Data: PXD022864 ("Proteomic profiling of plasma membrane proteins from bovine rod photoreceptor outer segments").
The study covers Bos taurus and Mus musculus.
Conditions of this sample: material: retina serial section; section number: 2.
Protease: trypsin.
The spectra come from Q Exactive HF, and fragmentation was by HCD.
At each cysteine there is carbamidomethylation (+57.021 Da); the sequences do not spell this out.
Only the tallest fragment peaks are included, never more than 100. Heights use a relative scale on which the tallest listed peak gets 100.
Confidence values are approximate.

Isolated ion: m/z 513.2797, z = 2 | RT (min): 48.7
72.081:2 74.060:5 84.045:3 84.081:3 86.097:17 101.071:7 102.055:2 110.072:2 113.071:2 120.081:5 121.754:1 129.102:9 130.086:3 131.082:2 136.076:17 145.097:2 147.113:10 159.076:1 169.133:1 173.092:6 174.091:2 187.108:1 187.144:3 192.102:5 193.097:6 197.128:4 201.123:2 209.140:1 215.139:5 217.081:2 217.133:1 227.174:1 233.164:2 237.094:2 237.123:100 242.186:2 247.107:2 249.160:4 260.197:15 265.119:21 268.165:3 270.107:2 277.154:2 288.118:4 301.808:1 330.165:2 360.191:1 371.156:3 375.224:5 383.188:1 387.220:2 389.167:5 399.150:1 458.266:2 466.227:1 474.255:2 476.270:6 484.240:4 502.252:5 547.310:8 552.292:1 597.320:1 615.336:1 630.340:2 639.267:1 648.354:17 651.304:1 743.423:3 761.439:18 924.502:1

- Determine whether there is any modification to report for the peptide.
  No reportable modification.

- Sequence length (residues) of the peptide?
  Its length is 9 residues.

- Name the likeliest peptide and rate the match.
  TYLTATDLK
Probability correct: 0.99

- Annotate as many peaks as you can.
  74.060  a1
84.081  imm(K-17)
86.097  imm(L/I)
129.102  y1-18
130.086  y1-17
136.076  imm(Y)
145.097  TA-28 internal
147.113  y1
173.092  TA internal
187.144  LT-28 internal
197.128  LT-18 internal
215.139  LT internal
217.081  TD internal
237.123  a2
242.186  y2-18
247.107  b2-18
249.160  YL-28 internal
260.197  y2
265.119  b2
270.107  ATD-18 internal
277.154  YL internal
288.118  ATD internal
330.165  TDL internal
360.191  b3-18
375.224  y3
389.167  TATD internal
458.266  y4-18
476.270  y4
547.310  y5
630.340  y6-18
648.354  y6
743.423  y7-18
761.439  y7
924.502  y8